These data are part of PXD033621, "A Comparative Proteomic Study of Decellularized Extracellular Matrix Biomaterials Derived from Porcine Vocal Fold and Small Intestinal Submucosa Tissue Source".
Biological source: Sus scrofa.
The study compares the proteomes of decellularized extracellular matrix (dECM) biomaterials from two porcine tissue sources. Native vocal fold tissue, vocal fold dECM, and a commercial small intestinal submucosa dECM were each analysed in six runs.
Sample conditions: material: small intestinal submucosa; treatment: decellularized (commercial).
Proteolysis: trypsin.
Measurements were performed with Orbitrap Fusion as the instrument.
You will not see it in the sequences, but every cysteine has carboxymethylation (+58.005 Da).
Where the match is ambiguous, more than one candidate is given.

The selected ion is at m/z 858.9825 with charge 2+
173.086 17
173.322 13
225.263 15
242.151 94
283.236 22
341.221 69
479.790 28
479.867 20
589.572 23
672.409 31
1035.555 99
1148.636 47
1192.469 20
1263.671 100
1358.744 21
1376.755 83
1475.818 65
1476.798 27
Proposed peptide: IQVIDISM[+31.9898]ILAEAIR
How sure: probable
Not ruled out: none in contention
PTMs: dioxidation on M8
Molecular formula: C75H133N19O24S
Calculated mass: 1715.9492 Da
Cleavages seen: 7 of 14
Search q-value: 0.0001
Precursor neutral mass: 1715.950 Da
Residues whose order the peaks leave open: I1-Q2, S7-I9, L10-E12, A13-R15
Peak assignments:
173.086 17 ?
173.322 13 ?
225.263 15 ?
242.151 94 b2
283.236 22 ?
341.221 69 b3
479.790 28 ?
479.867 20 ?
589.572 23 ?
672.409 31 y6
1035.555 99 y9
1148.636 47 y10
1192.469 20 ?
1263.671 100 y11
1358.744 21 b12
1376.755 83 y12
1475.818 65 y13
1476.798 27 ?